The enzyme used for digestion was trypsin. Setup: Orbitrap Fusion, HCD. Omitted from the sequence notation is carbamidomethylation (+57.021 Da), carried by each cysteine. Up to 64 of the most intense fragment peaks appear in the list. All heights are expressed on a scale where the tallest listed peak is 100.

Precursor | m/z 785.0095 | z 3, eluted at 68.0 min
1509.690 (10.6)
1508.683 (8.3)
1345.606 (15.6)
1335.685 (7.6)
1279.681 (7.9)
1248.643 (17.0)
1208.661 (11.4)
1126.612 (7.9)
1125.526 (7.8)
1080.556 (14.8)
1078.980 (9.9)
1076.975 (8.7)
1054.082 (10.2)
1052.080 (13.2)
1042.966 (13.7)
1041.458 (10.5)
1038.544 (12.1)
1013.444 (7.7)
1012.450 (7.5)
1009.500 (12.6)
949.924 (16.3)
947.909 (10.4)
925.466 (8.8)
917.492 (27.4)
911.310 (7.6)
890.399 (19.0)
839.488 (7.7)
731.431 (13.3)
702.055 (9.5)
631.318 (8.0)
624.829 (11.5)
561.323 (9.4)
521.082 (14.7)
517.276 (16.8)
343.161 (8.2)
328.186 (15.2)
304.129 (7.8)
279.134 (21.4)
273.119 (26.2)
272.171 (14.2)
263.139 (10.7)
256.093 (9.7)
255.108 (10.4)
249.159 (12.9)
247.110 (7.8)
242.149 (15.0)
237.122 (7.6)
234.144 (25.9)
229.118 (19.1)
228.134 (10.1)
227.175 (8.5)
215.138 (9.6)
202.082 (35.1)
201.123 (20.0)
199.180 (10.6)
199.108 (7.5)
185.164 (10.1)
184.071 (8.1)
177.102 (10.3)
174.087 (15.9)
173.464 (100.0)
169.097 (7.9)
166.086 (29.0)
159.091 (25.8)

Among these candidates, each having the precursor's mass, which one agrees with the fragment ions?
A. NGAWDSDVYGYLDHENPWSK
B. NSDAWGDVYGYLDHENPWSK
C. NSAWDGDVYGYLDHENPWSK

NSAWDGDVYGYLDHENPWSK, option C.

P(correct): 99%
Peak labels: b2 202.082; b3 273.119; y2 234.144; imm(W) 159.091; y15^2 890.399; y4 517.276; a2 174.087; y11 1345.606; y12+i 1509.690; y16^2 947.909; b3-H2O 255.108; b3-NH3 256.093; y12 1508.683; b2-H2O 184.071; y5 631.318; y9 1125.526; y8 1012.450